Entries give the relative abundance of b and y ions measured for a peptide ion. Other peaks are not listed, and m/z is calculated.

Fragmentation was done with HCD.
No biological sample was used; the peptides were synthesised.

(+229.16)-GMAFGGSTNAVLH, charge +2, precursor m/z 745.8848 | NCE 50
1052.503:5 [b9]
938.460:3 [b8]
837.413:8 [b7]
750.381:21 [b6]
693.359:17 [b5]
636.338:23 [b4]
489.269:62 [b3]
418.232:39 [b2]
287.192:22 [b1]
269.161:7 [y2]
156.077:100 [y1]

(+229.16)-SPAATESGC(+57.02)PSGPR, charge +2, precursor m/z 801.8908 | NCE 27
1286.579:37 [y13]
1274.588:2 [b11]
1118.490:5 [y11]
1090.504:11 [b9]
1047.452:6 [y10]
946.405:5 [y9]
873.452:4 [b7]
817.362:20 [y8]
786.419:21 [b6]
730.330:3 [y7]
673.309:2 [y6]
657.377:4 [b5]
643.793:25 [y13++]
556.329:11 [b4]
513.278:9 [y5]
485.292:7 [b3]
329.193:3 [y3]
317.202:100 [b1]
272.172:2 [y2]
175.119:2 [y1]

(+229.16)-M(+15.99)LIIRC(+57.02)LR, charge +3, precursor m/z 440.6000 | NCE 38
604.335:4 [y4]
603.374:7 [b3]
516.798:4 [b6++]
490.290:39 [b2]
472.297:69 [y7++]
448.234:71 [y3]
436.783:8 [b5++]
415.755:24 [y6++]
377.206:51 [b1]
359.213:15 [y5++]
302.671:6 [y4++]
288.203:24 [y2]
224.620:3 [y3++]
175.119:100 [y1]

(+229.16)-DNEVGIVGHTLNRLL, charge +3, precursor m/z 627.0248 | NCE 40
1192.716:4 [y11]
1135.695:1 [y10]
1022.611:11 [y9]
1013.547:8 [b8]
956.525:7 [b7]
923.542:27 [y8]
866.521:9 [y7]
857.457:31 [b6]
744.373:100 [b5]
729.462:37 [y6]
687.351:17 [b4]
628.414:19 [y5]
588.283:54 [b3]
515.330:10 [y4]
511.809:1 [y9++]
462.275:1 [y8++]
459.240:11 [b2]
433.764:6 [y7++]
401.287:3 [y3]
345.197:6 [b1]
245.186:1 [y2]
132.102:2 [y1]

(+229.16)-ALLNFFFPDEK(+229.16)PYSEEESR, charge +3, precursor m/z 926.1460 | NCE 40
1988.944:1 [y14]
1841.875:2 [y13]
1694.807:14 [y12]
1597.754:3 [y11]
1482.727:9 [y10]
1423.746:2 [b10]
1353.685:6 [y9]
1294.703:6 [b9]
1193.622:2 [b16++]
1182.073:1 [y17++]
1125.531:2 [y16++]
1082.624:13 [b7]
1068.510:1 [y15++]
996.427:53 [y8]
994.976:2 [y14++]
935.555:33 [b6]
921.441:6 [y13++]
899.374:7 [y7]
891.006:3 [b11++]
847.907:19 [y12++]
799.381:2 [y11++]
788.487:59 [b5]
741.867:29 [y10++]
736.311:12 [y6]
677.346:12 [y9++]
649.279:4 [y5]
641.418:100 [b4]
527.375:45 [b3]
520.236:15 [y4]
414.291:74 [b2]
391.194:13 [y3]
301.207:74 [b1]
262.151:43 [y2]
175.119:22 [y1]

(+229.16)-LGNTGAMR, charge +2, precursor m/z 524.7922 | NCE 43
743.425:45 [b6]
706.330:35 [y7]
672.388:51 [b5]
649.309:4 [y6]
615.366:14 [b4]
535.266:9 [y5]
514.319:24 [b3]
434.218:9 [y4]
400.276:15 [b2]
377.197:4 [y3]
343.254:18 [b1]
306.159:6 [y2]
175.119:100 [y1]

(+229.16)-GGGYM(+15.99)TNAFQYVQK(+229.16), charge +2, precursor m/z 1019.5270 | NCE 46
1226.673:7 [y8]
1041.593:3 [y6]
997.461:2 [b8]
926.424:4 [b7]
894.525:5 [y5]
812.381:2 [b6]
766.466:19 [y4]
711.333:7 [b5]
603.403:29 [y3]
564.298:100 [b4]
504.334:68 [y2]
401.235:93 [b3]
376.276:91 [y1]
344.213:42 [b2]
287.192:42 [b1]

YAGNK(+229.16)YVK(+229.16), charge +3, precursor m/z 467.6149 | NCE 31
763.430:4 [b5]
638.407:29 [y3]
619.387:45 [y7++]
583.869:100 [y6++]
555.358:14 [y5++]
498.336:17 [y4++]
475.344:36 [y2]
406.172:1 [b4]
382.219:5 [b5++]
376.276:46 [y1]
292.129:3 [b3]
235.108:19 [b2]

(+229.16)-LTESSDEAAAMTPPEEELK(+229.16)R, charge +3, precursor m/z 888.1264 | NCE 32
1335.630:8 [b11]
1327.742:6 [y9]
1226.694:67 [y8]
1204.589:18 [b10]
1160.562:7 [y19++]
1133.552:14 [b9]
1129.641:16 [y7]
1062.515:13 [b8]
1045.517:5 [y17++]
991.478:14 [b7]
900.972:7 [y14++]
862.436:22 [b6]
800.932:6 [y12++]
765.413:10 [y11++]
747.409:12 [b5]
729.895:13 [y10++]
664.375:19 [y9++]
660.377:6 [b4]
613.851:100 [y8++]
573.345:12 [b3]
452.277:8 [y5++]
444.302:4 [b2]
387.755:4 [y4++]
343.254:14 [b1]
323.234:3 [y3++]
175.119:13 [y1]

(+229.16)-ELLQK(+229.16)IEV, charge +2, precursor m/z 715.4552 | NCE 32
1071.698:17 [y7]
958.613:16 [y6]
845.529:21 [y5]
717.471:18 [y4]
713.440:22 [b4]
656.916:100 [b7++]
592.394:73 [b6++]
585.381:27 [b3]
536.352:26 [y7++]
535.852:57 [b5++]
472.297:30 [b2]
360.213:7 [y3]
359.213:42 [b1]

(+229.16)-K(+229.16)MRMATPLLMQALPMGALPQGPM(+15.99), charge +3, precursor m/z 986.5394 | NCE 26
1348.256:7 [b21++]
1319.745:8 [b20++]
1207.190:69 [b18++]
1150.648:21 [b17++]
1115.129:3 [b16++]
1086.618:5 [b15++]
1014.475:11 [y10]
972.572:48 [b13++]
916.030:14 [b12++]
880.511:4 [b11++]
816.482:4 [b10++]
750.962:2 [b9++]
694.420:1 [b8++]
658.323:6 [y6]
589.351:2 [b6++]
545.239:100 [y5]
448.186:1 [y4]
320.127:28 [y3]
263.106:25 [y2]
166.053:1 [y1]